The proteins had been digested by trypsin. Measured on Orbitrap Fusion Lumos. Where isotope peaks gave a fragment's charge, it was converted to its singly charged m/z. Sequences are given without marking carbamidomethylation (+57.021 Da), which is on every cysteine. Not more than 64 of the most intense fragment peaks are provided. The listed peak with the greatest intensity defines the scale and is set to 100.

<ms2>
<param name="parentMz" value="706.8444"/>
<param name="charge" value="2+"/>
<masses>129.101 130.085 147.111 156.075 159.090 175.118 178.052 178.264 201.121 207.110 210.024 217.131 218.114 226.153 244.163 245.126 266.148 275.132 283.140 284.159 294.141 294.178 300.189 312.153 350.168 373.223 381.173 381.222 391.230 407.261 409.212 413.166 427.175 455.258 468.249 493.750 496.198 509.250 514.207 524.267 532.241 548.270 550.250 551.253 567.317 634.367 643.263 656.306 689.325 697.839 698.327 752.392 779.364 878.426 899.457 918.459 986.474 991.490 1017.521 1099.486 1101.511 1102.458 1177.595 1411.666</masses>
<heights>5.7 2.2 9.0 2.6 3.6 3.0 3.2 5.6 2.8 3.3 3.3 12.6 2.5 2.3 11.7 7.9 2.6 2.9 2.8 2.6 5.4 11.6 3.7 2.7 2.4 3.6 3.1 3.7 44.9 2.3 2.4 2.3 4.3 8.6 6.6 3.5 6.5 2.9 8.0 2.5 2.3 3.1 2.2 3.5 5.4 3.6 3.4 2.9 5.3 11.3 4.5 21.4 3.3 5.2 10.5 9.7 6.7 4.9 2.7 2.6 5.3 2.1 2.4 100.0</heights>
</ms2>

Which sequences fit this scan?
(-17.03)-QSIDSFGQVSHPK
ID confidence: secure, 99%

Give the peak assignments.
147.11	y1
244.16	y2
381.22	y3
468.25	y4
567.32	y5
752.39	y7
899.46	y8
493.75	y9(2+)
1101.51	y10
551.25	y10(2+)
312.15	b3
427.18	b4
514.21	b5
129.10	y1-H2O
130.09	y1-NH3
226.15	y2-H2O
294.14	b3-H2O
496.20	b5-H2O
643.26	b6-H2O
284.16	a3
697.84	p-H2O(2+)
698.33	p-NH3(2+)